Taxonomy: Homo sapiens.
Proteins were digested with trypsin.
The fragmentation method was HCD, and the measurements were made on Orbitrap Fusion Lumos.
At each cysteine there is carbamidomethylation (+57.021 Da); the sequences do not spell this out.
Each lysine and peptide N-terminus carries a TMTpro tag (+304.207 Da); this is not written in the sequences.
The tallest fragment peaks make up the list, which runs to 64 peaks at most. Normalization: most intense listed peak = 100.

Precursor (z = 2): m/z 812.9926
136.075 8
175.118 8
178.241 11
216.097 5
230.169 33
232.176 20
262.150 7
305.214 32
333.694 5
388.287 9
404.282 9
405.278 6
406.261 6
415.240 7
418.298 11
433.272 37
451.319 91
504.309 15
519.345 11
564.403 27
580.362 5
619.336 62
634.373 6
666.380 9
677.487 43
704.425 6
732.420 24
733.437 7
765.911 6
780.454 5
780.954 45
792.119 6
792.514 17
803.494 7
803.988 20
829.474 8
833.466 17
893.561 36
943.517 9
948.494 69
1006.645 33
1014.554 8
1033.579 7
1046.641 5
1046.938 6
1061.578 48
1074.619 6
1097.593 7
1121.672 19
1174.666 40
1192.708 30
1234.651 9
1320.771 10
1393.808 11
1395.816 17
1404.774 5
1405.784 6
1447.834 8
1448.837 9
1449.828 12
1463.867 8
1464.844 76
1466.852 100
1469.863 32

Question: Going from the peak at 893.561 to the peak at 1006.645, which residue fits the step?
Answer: The gap is 113.084, which matches leucine or isoleucine (L/I), residue mass 113.084.

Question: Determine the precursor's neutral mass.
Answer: 1623.971 Da, where the mass equals 2 times (m/z − 1.00728).

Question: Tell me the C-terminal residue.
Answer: Lysine [K].

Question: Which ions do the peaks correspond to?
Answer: [(451.319, "y1 +K"), (564.403, "y2 +L"), (677.487, "y3 +L"), (792.514, "y4 +D"), (893.561, "y5 +T"), (1006.645, "y6 +I"), (1121.672, "y7 +D"), (1192.708, "y8 +A"), (433.272, "b1 +Q"), (504.309, "b2 +A"), (619.336, "b3 +D"), (732.420, "b4 +I"), (833.466, "b5 +T"), (948.494, "b6 +D"), (1061.578, "b7 +L"), (1174.666, "b8 +L"), (405.278, "a1"), (704.425, "a4"), (1033.579, "a7"), (803.988, "p-18(2+)"), (305.214, "tag ion")]

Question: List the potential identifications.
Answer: {"QADITDLLK": 0.99}

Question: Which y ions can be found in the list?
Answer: y1, y2, y3, y4, y5, y6, y7 and y8.

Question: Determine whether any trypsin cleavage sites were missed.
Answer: None.